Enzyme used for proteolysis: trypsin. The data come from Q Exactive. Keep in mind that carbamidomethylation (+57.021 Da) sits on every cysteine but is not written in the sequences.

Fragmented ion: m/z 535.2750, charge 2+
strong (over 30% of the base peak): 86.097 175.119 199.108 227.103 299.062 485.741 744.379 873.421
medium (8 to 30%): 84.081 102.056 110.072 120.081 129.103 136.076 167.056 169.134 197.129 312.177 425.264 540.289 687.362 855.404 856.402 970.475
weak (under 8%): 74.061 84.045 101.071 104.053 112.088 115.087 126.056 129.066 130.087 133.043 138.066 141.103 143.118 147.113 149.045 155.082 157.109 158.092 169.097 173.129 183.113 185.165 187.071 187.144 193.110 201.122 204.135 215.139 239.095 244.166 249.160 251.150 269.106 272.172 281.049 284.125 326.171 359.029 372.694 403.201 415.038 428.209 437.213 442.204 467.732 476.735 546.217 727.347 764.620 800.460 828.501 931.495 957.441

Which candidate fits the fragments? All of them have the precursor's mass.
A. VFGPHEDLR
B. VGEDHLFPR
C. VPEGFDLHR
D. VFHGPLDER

C, namely VPEGFDLHR.

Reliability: secure, 99%
Annotation:
175.119: y1
312.177: y2
425.264: y3
540.289: y4
687.362: y5
744.379: y6
372.694: y6++
873.421: y7
437.213: y7++
970.475: y8
485.741: y8++
197.129: b2
326.171: b3
157.109: y1-H2O
158.092: y1-NH3
727.347: y6-NH3
855.404: y7-H2O
856.402: y7-NH3
428.209: y7-H2O++
476.735: y8-H2O++
169.134: a2
187.071: internal EG
199.108: internal PE-CO
227.103: internal PE
251.150: internal LH
284.125: internal PEG
546.217: internal PEGFD
84.045: imm E-H2O
86.097: imm L/I
102.056: imm E
110.072: imm H
112.088: imm R-NH3
120.081: imm F